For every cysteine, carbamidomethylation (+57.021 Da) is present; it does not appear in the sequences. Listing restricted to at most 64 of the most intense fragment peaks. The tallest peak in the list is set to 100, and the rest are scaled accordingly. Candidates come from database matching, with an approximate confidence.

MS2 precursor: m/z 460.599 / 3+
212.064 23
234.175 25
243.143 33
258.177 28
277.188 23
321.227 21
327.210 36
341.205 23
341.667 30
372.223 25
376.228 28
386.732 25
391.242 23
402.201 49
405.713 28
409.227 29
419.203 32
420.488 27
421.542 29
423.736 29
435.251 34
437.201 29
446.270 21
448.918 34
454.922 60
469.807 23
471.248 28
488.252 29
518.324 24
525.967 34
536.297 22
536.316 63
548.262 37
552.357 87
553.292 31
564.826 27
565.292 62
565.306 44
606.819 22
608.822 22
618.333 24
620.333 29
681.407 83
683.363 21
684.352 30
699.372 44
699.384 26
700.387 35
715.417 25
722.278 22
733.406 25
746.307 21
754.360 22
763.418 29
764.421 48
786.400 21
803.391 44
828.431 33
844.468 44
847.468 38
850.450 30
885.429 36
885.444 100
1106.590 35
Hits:
1) RKPLGEYFNKK (0.99)
PTMs: none
Explained intensity: 30%
Bonds covered: 5 of 10
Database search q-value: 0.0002
Protein's organism: Candidatus Lokiarchaeum
Observed mass: 1378.775 Da
Explained peaks:
212.064 23 unassigned
234.175 25 unassigned
243.143 33 unassigned
258.177 28 y2-17
277.188 23 unassigned
321.227 21 unassigned
327.210 36 unassigned
341.205 23 b6(2+)
341.667 30 unassigned
372.223 25 y3-17
376.228 28 unassigned
386.732 25 unassigned
391.242 23 unassigned
402.201 49 unassigned
405.713 28 y6-18(2+)
409.227 29 unassigned
419.203 32 unassigned
420.488 27 unassigned
421.542 29 unassigned
423.736 29 unassigned
435.251 34 unassigned
437.201 29 unassigned
446.270 21 unassigned
448.918 34 unassigned
454.922 60 precursor-17(3+)
469.807 23 unassigned
471.248 28 unassigned
488.252 29 unassigned
518.324 24 unassigned
525.967 34 unassigned
536.297 22 unassigned
536.316 63 y4
548.262 37 unassigned
552.357 87 b5
553.292 31 b9(2+)
564.826 27 unassigned
565.292 62 unassigned
565.306 44 unassigned
606.819 22 unassigned
608.822 22 b10-17(2+)
618.333 24 unassigned
620.333 29 unassigned
681.407 83 b6
683.363 21 unassigned
684.352 30 unassigned
699.372 44 unassigned
699.384 26 y5
700.387 35 unassigned
715.417 25 unassigned
722.278 22 unassigned
733.406 25 unassigned
746.307 21 unassigned
754.360 22 unassigned
763.418 29 unassigned
764.421 48 unassigned
786.400 21 unassigned
803.391 44 unassigned
828.431 33 y6
844.468 44 b7
847.468 38 unassigned
850.450 30 unassigned
885.429 36 unassigned
885.444 100 y7
1106.590 35 unassigned

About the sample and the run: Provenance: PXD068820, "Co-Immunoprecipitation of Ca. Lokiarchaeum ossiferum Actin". Taxonomy: Candidatus Lokiarchaeum ossiferum. Experimental condition: material: formaldehyde-crosslinked cell lysate; treatment: anti-Lokiactin antibody pull-down; extract: immunoprecipitation, on-bead digest. Protein cleavage by trypsin. Acquired on timsTOF HT.